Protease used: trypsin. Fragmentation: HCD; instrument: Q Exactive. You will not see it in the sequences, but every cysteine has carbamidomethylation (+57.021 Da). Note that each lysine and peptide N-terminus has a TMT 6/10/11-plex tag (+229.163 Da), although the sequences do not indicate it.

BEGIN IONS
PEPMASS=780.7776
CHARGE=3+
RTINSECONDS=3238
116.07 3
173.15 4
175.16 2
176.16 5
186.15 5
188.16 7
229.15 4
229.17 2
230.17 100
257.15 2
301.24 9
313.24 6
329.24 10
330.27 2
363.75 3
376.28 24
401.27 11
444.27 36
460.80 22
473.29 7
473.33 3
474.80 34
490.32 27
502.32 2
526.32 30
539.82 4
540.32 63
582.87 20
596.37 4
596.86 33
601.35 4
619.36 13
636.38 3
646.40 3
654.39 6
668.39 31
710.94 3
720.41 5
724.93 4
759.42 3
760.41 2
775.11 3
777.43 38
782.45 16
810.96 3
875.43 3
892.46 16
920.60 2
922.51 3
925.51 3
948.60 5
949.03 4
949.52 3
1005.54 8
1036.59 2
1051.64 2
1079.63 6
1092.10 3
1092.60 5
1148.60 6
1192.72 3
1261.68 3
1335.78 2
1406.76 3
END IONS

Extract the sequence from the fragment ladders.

The precursor at m/z 780.7776, charge 3+, has a neutral mass of 2339.311 Da.

y ladder, starting at 19.018 for water plus a proton, read from the C-terminus:
y1 376.28: +357.26 = K(+229.16)
y2 490.32: +114.04 = N
y3 619.36: +129.04 = E
y4 720.41: +101.05 = T
y5 777.43: +57.02 = G
y6 892.46: +115.03 = D
y7 1005.54: +113.08 = L/I
y8 1148.60: +143.06 = E(+14.02)
y9 1261.68: +113.08 = L/I
Final y -> MH+: 1078.64 = an unassigned stretch

b series, reading in from the N-terminus, initial value a proton (1.007):
b1 329.24: +328.23 = V with the terminal +229.16
b2 444.27: +115.03 = D
b4 948.60: +504.33 = a gap consistent with F + K(+229.16)
b5 1079.63: +131.03 = M
b6 1192.72: +113.09 = L/I
b7 1335.78: +143.06 = E(+14.02)

These steps get as far as VD[gap 504.33]MLE[Methyl]LDGTENK, leaving the gaps open. L stands for leucine or isoleucine, which have the same mass.

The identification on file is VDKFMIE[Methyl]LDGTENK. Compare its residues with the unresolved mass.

K[TMT6plex]F accounts for the 504.33 gap (calc. 504.326).
Whole peptide: calculated 2339.302 Da, measured 2339.311.

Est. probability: 90%
Fragment assignments: 376.28 -> y1+ | 490.32 -> y2+ | 619.36 -> y3+ | 720.41 -> y4+ | 777.43 -> y5+ | 892.46 -> y6+ | 1005.54 -> y7+ | 1148.60 -> y8+ | 1261.68 -> y9+ | 949.03 -> y12++ | 329.24 -> b1+ | 444.27 -> b2+ | 401.27 -> b3++ | 948.60 -> b4+ | 474.80 -> b4++ | 1079.63 -> b5+ | 540.32 -> b5++ | 1192.72 -> b6+ | 596.86 -> b6++ | 1335.78 -> b7+ | 668.39 -> b7++ | 724.93 -> b8++ | 782.45 -> b9++ | 810.96 -> b10++ | 473.29 -> y2-NH3+ | 601.35 -> y3-H2O+ | 759.42 -> y5-H2O+ | 760.41 -> y5-NH3+ | 875.43 -> y6-NH3+ | 301.24 -> a1+ | 920.60 -> a4+ | 1051.64 -> a5+ | 229.15 -> internal IE[Methyl]-CO | 257.15 -> internal IE[Methyl] | 636.38 -> internal KFM | 230.17 -> tag ion